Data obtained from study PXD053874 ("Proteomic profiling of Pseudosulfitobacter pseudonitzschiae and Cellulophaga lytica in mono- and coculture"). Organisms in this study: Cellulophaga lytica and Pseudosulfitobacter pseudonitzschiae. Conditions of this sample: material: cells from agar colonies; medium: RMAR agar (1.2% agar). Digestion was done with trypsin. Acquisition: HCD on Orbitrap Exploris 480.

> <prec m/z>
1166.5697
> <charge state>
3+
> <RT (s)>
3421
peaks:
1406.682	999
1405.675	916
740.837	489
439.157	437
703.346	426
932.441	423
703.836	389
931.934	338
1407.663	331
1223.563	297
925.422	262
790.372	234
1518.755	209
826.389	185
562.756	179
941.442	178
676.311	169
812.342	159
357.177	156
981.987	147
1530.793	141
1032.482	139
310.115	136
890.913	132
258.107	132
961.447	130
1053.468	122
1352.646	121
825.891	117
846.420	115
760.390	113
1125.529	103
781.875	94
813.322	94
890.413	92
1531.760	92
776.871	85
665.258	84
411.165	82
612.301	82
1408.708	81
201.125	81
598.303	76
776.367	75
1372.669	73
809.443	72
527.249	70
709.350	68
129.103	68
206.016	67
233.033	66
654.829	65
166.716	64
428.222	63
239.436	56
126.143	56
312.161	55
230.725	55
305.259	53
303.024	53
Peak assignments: 709.35 [y(6)], 846.42 [y(7)], 961.45 [y(8)], 1032.48 [y(9)], 1405.68 [y(12)], 703.35 [y(12)^2], 1518.76 [y(13)], 310.12 [b(3)], 439.16 [b(4)], 665.26 [b(6)], 925.42 [b(8)], 1053.47 [b(9)], 562.76 [b(10)^2], 1223.56 [b(11)], 676.31 [b(12)^2], 740.84 [b(13)^2], 790.37 [b(14)^2], 825.89 [b(15)^2], 890.41 [b(16)^2], 129.10 [y(1)-18], 1408.71 [y(25)-17^2], 781.88 [b(14)-17^2], 931.93 [b(17)-18^2], 932.44 [b(17)-17^2], 411.17 [a(4)], 201.13 [internal TV], 258.11 [internal QE], 357.18 [internal VQE], 826.39 [b(15)^2 iso1], 890.91 [b(16)^2 iso1], 1406.68 [y(12) iso1]
Assignment: N[+0.9840]GHEPEFIQAVQEVAETVIPYIADHDIYNGK
How sure: 90%
Monoisotopic mass: 3496.6787 Da; Error: +2.5 ppm; Intensity explained: 71%; Bond coverage: 18 of 30; Residues the ladder does not order: N1-H3, P5-E6, F7-I8, T17-V18, P20-I22, D26-K31